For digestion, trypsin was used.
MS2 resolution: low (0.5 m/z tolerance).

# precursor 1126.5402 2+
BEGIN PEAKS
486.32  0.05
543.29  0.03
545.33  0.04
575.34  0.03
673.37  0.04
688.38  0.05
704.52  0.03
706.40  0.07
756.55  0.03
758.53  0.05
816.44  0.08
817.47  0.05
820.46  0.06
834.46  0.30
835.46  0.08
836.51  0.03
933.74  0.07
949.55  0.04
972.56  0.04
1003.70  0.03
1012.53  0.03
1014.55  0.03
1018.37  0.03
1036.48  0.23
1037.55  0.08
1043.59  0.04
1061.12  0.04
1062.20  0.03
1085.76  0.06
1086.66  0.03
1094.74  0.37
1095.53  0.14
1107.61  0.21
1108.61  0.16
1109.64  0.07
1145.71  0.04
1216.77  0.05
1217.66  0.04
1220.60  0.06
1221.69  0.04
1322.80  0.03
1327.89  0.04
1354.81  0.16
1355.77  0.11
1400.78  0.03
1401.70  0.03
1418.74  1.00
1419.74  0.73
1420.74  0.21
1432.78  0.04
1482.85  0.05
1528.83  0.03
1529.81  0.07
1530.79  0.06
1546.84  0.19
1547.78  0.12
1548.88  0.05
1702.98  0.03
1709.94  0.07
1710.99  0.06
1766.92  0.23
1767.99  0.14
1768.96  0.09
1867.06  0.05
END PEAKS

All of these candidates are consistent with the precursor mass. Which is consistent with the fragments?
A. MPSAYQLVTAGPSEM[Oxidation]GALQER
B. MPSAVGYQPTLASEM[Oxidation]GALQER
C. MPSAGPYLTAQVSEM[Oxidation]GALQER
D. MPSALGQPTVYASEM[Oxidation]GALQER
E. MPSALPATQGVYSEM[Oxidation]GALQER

Answer: B
Matched b and y ion counts: 12 for A, 21 for B, 13 for C, 12 for D and 11 for E.

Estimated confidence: 0.99
Peak assignments: {"y4+": 545.33, "y6+ +GA": 673.37, "y7+ +M[Oxidation]": 820.46, "y8+ +E": 949.55, "y9+ +S": 1036.48, "y10+ +A": 1107.61, "y11+ +L": 1220.60, "y13+ +PT": 1418.74, "y14+ +Q": 1546.84, "y15+ +Y": 1709.94, "y16+ +G": 1766.92, "y17++ +V": 933.74, "y19++ +SA": 1012.53, "y20++ +P": 1061.12, "b5+": 486.32, "b6+ +G": 543.29, "b7+ +Y": 706.40, "b8+ +Q": 834.46, "b11+ +PTL": 1145.71, "b12+ +A": 1216.77, "b14+ +SE": 1432.78, "y13-H2O+": 1400.78, "y14-H2O+": 1528.83, "y14-NH3+": 1529.81, "b7-H2O+": 688.38, "b8-H2O+": 816.44, "b10-H2O+": 1014.55, "b8+ 13C": 835.46, "y9+ 13C": 1037.55, "y10+ 13C": 1108.61, "b12+ 13C": 1217.66, "y11+ 13C": 1221.69, "y13+ 13C": 1419.74, "y14-NH3+ 13C": 1530.79, "y14+ 13C": 1547.78, "y15+ 13C": 1710.99, "y16+ 13C": 1767.99}